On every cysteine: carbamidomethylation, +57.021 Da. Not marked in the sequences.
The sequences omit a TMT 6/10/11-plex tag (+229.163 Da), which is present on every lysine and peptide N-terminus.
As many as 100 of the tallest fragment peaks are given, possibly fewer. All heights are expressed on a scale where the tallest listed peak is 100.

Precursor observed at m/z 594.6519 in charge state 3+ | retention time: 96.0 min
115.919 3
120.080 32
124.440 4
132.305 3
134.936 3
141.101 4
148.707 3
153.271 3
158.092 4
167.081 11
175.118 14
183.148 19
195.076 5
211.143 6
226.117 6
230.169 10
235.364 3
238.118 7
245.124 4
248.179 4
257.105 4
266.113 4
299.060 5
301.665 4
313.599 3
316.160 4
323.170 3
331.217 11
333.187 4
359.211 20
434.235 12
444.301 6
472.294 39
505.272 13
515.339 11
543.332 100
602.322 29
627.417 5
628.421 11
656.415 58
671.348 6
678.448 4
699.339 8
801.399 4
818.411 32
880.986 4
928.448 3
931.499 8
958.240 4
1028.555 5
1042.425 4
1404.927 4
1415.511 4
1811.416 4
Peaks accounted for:
mz,ion
175.118,y1
333.187,y3
434.235,y4
505.272,y5
602.322,y6
301.665,y6²⁺
359.211,b1
472.294,b2
543.332,b3
656.415,b4
158.092,y1-NH3
245.124,y2-NH3
316.160,y3-NH3
671.348,y7-H3PO4
818.411,y8-H3PO4
931.499,y9-H3PO4
1028.555,y10-H3PO4
331.217,a1
444.301,a2
515.339,a3
628.421,a4
183.148,LP-CO internal
211.143,LP internal
120.080,imm F
230.169,tag ion
Proposed sequence: ELALPLFS[Phospho]PATASR
Assignment confidence: 99%
Modified residues: phosphorylation on S8 | Chemical formula: C75[13C]4H130N18[15N]O25P | Calculated mass: 1780.9327 Da | Backbone bonds with an ion: 9 of 13 | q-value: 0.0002 | Protein's organism: Homo sapiens | Neutral mass: 1780.934 Da | Order not shown by the fragments: P5-S8, A12-S13

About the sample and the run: Taxonomy: Homo sapiens. The digest was prepared with trypsin. The instrument used was Q Exactive.